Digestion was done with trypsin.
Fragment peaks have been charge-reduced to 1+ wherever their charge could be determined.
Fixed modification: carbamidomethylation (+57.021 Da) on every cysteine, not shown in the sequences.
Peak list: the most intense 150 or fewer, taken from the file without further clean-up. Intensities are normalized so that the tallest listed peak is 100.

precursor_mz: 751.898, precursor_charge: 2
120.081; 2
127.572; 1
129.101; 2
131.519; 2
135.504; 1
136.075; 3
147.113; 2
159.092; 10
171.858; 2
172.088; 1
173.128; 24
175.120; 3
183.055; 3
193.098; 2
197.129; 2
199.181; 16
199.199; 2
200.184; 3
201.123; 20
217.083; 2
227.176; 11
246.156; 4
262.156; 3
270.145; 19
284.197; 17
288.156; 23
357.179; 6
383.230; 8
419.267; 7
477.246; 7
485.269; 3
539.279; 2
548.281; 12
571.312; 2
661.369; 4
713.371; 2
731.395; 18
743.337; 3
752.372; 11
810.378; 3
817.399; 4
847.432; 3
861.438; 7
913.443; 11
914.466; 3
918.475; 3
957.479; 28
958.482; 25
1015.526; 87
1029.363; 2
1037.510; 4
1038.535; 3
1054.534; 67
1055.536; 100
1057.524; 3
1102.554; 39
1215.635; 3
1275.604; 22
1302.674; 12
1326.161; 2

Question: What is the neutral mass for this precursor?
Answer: By the relation M = (m/z − 1.00728) × 2, M is 1501.781 Da.

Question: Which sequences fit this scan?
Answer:
  SLSLSPADALASGWK	very high

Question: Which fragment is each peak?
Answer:
129.101 y1-H2O
147.113 y1
159.092 W immonium
173.128 a2
201.123 b2
270.145 b3-H2O
288.156 b3
383.230 b4-H2O
477.246 y4
539.279 internal PADALA
548.281 y5
661.369 y6
847.432 y8
918.475 y9
1015.526 y10
1102.554 y11
1215.635 y12
1302.674 y13

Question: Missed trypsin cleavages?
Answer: No missed sites.

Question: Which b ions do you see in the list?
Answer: b2 and b3.

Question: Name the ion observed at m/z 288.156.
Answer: Assignment for m/z 288.156: b3, i.e. the first 3 residues (SLS), charge 1+.

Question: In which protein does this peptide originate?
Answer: Protein furry isoform X1 (LOC113504291, A0A7E5WQ86, Trichoplusia ni), residues 2563 to 2577.